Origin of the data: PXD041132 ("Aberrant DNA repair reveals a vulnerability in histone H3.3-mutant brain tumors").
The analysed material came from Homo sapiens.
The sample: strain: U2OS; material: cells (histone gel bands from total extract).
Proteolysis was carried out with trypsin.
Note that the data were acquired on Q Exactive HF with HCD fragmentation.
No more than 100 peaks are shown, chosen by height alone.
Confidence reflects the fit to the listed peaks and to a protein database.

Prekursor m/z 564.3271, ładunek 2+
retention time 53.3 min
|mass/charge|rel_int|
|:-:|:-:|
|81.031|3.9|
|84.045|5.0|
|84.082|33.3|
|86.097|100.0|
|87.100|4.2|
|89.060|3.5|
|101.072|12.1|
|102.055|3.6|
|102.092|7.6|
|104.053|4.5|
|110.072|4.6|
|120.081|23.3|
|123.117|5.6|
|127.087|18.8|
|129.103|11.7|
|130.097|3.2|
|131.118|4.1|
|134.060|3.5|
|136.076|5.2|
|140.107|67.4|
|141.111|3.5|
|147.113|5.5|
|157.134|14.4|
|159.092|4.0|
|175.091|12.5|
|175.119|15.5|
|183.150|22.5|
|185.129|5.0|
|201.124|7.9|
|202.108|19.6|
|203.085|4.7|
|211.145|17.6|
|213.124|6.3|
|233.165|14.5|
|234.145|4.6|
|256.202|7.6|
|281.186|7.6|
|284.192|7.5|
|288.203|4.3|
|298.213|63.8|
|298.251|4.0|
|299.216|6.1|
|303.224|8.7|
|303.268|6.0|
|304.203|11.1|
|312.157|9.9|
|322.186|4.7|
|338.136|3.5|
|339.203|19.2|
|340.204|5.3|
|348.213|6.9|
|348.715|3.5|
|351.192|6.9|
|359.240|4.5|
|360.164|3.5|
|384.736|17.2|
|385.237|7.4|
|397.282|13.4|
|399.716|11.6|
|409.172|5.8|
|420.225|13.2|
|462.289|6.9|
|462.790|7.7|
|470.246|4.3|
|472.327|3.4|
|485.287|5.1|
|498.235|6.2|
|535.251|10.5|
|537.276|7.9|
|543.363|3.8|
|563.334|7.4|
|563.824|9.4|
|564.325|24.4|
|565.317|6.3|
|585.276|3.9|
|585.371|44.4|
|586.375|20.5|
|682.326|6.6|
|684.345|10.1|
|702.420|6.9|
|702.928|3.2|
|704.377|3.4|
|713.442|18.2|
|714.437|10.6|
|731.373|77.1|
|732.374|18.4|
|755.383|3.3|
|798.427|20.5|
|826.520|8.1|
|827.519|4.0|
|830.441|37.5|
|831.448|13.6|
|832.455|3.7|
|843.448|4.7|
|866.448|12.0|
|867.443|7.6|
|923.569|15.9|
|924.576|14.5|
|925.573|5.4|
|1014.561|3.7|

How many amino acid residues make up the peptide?
Its length is 9 residues.

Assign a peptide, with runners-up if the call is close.
IK[+56.0262]VPVDWSK (prob. 90%)

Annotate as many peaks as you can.
147.11 (y1) | 234.15 (y2) | 420.23 (y3) | 535.25 (y4) | 731.37 (y6) | 830.44 (y7) | 1014.56 (y8) | 298.21 (b2) | 397.28 (b3) | 129.10 (y1-H2O) | 281.19 (b2-NH3) | 288.20 (b5-H2O(2+)) | 564.33 (p(2+)) | 312.16 (int(PVD)) | 498.24 (int(PVDW)) | 84.08 (immonium K-NH3) | 86.10 (immonium L/I) | 159.09 (immonium W) | 87.10 (immonium L/I+i) | 299.22 (b2+i) | 732.37 (y6+i) | 831.45 (y7+i) | 832.46 (y7+2i)

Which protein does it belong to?
Plastin-3 (PLS3, P13797), residues 436 to 444.

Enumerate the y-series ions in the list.
y1, y2, y3, y4, y6, y7 and y8.